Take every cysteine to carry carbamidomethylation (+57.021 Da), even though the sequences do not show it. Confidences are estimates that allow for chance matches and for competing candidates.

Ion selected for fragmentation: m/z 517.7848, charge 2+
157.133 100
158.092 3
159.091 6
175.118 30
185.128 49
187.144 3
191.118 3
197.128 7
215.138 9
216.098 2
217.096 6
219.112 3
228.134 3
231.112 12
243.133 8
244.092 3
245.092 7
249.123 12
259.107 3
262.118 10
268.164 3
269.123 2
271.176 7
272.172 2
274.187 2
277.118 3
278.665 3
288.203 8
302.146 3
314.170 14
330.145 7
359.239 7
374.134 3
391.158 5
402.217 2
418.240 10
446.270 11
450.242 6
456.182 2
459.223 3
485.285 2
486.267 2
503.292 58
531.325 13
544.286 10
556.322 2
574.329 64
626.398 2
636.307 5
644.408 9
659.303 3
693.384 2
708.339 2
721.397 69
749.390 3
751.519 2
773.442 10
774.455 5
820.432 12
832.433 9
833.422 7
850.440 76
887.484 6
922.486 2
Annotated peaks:
  158.092 y1-NH3
  175.118 y1
  245.092 b2-NH3
  262.118 b2
  274.187 y2
  374.134 b3-NH3
  391.158 b3
  418.240 y4
  531.325 y5
  626.398 y6-H2O
  644.408 y6
  773.442 y7
  887.484 y8
First choice: FNELISGVR - 90%
Chemical formula: C46H75N13O14 | Monoisotopic mass: 1033.5556 Da | Error: -0.6 ppm | Precursor neutral mass: 1033.555 Da | Order not shown by the fragments: S6-G7

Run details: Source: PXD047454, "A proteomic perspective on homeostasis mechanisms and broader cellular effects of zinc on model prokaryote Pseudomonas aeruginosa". The analysed material came from Pseudomonas aeruginosa PAO1. Experimental condition: material: cells; medium: M9 minimal medium; time: 16 h (mid-log phase). Enzyme used for proteolysis: trypsin. Instrument: Q Exactive.